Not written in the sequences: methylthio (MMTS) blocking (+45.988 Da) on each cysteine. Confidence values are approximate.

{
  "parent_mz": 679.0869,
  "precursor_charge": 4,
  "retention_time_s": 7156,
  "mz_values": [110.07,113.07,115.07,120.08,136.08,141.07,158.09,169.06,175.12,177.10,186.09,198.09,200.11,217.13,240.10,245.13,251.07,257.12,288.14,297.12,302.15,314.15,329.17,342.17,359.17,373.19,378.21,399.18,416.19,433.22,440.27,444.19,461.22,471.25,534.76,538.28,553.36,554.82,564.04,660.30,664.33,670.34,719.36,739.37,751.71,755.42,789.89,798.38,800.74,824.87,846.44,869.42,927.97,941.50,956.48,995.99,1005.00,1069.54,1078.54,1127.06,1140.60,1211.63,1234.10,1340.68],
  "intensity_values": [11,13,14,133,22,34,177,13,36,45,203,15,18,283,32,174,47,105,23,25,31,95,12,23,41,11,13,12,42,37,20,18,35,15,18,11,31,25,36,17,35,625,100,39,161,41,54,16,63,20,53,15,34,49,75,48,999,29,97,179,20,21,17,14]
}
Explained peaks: 110.07 imm(H), 120.08 imm(F), 136.08 imm(Y), 158.09 a2, 169.06 b2-NH3, 175.12 y1, 186.09 b2, 217.13 int FP-CO, 240.10 b3-NH3, 245.13 int FP, 257.12 b3, 297.12 b4-NH3, 314.15 b4, 373.19 int AGFP, 378.21 int YLT, 433.22 a5, 440.27 y3, 444.19 b5-NH3, 461.22 b5, 471.25 y7^2, 553.36 y4, 670.34 y17^3, 719.36 y18^3, 739.37 y12^2, 751.71 y19^3, 755.42 y6, 789.89 y13^2, 800.74 y20^3, 846.44 y14^2, 927.97 y15^2, 941.50 y7, 956.48 y16^2, 995.99 y17-H2O^2, 1005.00 y17^2, 1078.54 y18^2, 1127.06 y19^2, 1140.60 y9, 1211.63 y10, 1340.68 y11
Putative IDs: {"NAAGFPFPGYLTHEAAQWSDIHKR": "99%"}
Mass error: -0.5 ppm | Organism: Heligmosomoides polygyrus | Order not fixed by the main ion series: N1-A2, A16-Q17, S19-D20, H22-K23

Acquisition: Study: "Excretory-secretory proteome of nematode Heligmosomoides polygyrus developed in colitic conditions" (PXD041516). The sample was prepared from Heligmosomoides polygyrus bakeri. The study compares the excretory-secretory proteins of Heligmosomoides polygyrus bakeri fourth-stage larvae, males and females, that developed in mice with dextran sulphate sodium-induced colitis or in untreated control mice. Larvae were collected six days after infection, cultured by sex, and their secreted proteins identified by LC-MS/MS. Conditions of this sample: material: excretory-secretory products; time: L4 stage (6 days post infection). Cleavage enzyme: trypsin. Instrument used: LTQ Orbitrap Elite.